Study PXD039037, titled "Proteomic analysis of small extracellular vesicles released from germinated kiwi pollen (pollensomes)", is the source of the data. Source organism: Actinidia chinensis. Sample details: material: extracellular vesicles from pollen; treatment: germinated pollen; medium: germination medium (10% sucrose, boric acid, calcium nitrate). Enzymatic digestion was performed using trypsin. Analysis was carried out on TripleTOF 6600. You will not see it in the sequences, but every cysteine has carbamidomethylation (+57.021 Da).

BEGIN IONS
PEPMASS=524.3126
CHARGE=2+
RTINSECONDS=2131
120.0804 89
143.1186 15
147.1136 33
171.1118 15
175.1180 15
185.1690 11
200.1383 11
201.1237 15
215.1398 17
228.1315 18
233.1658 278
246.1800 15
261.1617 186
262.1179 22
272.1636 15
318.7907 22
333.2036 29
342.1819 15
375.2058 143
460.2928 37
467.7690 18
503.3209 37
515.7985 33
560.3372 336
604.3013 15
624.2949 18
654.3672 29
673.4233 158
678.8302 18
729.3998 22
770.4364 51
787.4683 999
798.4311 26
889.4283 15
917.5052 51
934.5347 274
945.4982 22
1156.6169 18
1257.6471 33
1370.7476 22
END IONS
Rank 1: IFNLGGLSVK
Match probability: 99%
Other possibilities: nothing close
PTMs: none
Formula: C49H82N12O13
Precursor mass error: -1.7 ppm
Explained intensity: 87%
Bond coverage: 7 of 9
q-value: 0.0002
Order taken from the database: G6-S8
Peak labels:
imm. F	120.0804
int LG-CO	143.1186
y(1)	147.1136
int LG	171.1118
int LS	201.1237
a(2)	233.1658
y(2)	246.1800
b(2)	261.1617
int FN	262.1179
y(6)-NH3²⁺	272.1636
b(3)	375.2058
y(9)²⁺	467.7690
y(5)	503.3209
parent-NH3²⁺	515.7985
y(6)	560.3372
y(7)	673.4233
y(8)-NH3	770.4364
y(8)	787.4683
y(9)-NH3	917.5052
y(9)	934.5347